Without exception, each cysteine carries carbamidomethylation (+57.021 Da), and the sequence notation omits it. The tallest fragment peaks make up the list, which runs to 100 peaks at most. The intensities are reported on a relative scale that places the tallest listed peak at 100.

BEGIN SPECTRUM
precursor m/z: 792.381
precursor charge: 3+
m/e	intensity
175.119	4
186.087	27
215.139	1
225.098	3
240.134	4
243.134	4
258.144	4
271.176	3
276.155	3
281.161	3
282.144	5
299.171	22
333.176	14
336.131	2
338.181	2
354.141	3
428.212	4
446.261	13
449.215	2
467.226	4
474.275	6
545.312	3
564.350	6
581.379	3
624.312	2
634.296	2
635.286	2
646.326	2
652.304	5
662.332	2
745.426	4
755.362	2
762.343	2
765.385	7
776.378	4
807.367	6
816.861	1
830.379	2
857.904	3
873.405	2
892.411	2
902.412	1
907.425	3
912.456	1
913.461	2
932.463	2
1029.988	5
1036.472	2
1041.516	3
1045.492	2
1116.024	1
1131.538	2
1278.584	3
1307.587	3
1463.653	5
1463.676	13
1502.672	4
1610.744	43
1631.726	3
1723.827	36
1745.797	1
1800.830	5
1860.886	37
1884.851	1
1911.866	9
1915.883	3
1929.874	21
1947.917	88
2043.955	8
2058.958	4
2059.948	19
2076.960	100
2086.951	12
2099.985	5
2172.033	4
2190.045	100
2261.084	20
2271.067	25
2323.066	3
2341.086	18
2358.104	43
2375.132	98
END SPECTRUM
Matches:
* NALESHIFGVRDEMNSELGEK: almost certain
Formula: C100H159N29O36S | Theoretical neutral mass: 2374.1223 Da | Backbone bonds with an ion: 16 of 20 | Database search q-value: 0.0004 | Protein: Hypoxia up-regulated protein 1 (NEMVEDRAFT_v1g172038, A7SM46) | Species: Nematostella vectensis | Precursor neutral mass: 2374.121 Da
Ions assigned:
2190.045,y19
2076.960,y18
2375.132,parent
1947.917,y17
1610.744,y14
1860.886,y16
1723.827,y15
186.087,b2
299.171,b3
1929.874,b17
2261.084,y20
2059.948,y18-NH3
333.176,y3
446.261,y4
1463.676,y13
1911.866,b17-H2O
765.385,b7
652.304,b6
1029.988,y18-H2O++
2099.985,b19
282.144,b3-NH3
1800.830,b16
2058.958,y18-H2O
467.226,int(LESH)
243.134,int(LE)
428.212,b4
258.144,y2-H2O
2172.033,y19-H2O
776.378,y7
271.176,a3
225.098,int(SH)
276.155,y2
281.161,b3-H2O
1307.587,y11
907.425,y8
354.141,int(ESH)
662.332,y6
338.181,int(SHI)
336.131,int(ESH-H2O)
634.296,b6-H2O
624.312,a6
892.411,b16-NH3++
215.139,int(LE-CO)
912.456,b8

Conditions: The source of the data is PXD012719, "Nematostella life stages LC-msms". The analysed material came from Nematostella vectensis. enzyme=trypsin. Which instrument? Q Exactive. Peaks come from MaxQuant's processed lists, in which most multiply charged fragments are given as 1+.